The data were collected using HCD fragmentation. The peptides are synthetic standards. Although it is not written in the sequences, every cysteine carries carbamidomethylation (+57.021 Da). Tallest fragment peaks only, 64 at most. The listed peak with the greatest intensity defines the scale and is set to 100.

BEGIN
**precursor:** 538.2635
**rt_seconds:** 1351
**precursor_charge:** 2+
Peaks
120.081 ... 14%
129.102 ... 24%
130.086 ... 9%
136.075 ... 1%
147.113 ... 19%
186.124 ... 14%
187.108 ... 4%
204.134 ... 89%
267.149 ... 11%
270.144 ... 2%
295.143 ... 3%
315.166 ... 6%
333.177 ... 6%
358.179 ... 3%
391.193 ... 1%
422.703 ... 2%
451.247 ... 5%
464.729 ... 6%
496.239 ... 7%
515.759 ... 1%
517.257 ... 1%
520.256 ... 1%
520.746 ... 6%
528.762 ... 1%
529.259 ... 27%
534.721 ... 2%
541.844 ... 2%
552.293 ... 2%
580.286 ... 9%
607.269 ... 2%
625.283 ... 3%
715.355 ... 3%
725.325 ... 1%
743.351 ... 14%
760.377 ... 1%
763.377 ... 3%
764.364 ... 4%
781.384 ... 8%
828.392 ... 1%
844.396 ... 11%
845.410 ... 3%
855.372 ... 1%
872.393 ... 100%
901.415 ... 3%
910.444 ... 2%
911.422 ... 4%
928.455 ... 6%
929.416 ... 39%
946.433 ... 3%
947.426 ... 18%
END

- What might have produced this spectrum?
  FFREYEGK - 0.99

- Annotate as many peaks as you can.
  {"b6": 872.393, "y2": 204.134, "b7": 929.416, "precursor-H2O++": 529.259, "y1-H2O": 129.102, "y1": 147.113, "b5": 743.351, "y2-H2O": 186.124, "imm F": 120.081, "a2": 267.149, "a6": 844.396, "b4": 580.286, "y1-NH3": 130.086, "y6": 781.384, "y4": 496.239, "y7++": 464.729, "y7": 928.455, "y3": 333.177, "y3-H2O": 315.166, "b3": 451.247, "y6-NH3": 764.364, "y2-NH3": 187.108, "y6-H2O": 763.377, "a5": 715.355, "a7": 901.415, "y5": 625.283, "b2": 295.143, "a4": 552.293, "y7-H2O": 910.444, "y5-H2O": 607.269, "y6++": 391.193, "b6-NH3": 855.372, "imm Y": 136.075}

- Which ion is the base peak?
  m/z 872.393 is b6: the first 6 residues (FFREYE), charge 1+.

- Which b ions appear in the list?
  b2, b3, b4, b5, b6 and b7.

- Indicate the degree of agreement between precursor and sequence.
  The theoretical value, m/z 538.2640, yields a relative error of -0.9 ppm.